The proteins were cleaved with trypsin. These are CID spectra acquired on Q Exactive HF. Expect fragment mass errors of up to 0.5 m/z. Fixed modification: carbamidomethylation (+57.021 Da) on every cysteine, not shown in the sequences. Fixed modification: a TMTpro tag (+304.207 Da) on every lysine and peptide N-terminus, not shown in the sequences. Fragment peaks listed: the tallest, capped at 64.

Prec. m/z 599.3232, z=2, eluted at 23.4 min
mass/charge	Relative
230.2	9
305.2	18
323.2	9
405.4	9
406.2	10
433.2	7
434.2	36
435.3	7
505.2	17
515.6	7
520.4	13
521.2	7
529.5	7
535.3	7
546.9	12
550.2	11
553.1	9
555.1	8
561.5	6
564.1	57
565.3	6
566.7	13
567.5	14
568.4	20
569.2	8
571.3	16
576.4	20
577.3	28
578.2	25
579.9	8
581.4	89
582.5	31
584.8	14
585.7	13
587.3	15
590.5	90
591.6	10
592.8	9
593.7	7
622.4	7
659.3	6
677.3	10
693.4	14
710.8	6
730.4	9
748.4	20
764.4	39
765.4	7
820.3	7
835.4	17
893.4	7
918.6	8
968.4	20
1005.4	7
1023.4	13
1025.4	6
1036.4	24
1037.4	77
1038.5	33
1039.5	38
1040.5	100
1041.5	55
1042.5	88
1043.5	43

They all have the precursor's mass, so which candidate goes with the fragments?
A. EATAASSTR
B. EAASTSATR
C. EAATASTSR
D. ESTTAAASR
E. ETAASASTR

C. Matched ions (b and y): 9 for A, 8 for B, 11 for C, 7 for D and 7 for E.

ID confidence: 0.99
Identified fragments:
| m/z | ion |
|---|---|
| 590.5 | precursor-H2O++ |
| 764.4 | y8+ |
| 434.2 | b1+ |
| 748.4 | b5+ |
| 576.4 | b3+ |
| 835.4 | b6+ |
| 505.2 | b2+ |
| 693.4 | y7+ |
| 1023.4 | b8+ |
| 406.2 | a1+ |
| 677.3 | b4+ |
| 730.4 | b5-H2O+ |
| 622.4 | y6+ |
| 435.3 | b1+ M+1 |
| 1005.4 | b8-H2O+ |
| 765.4 | y8+ M+1 |
| 433.2 | y4-NH3+ |
| 659.3 | b4-H2O+ |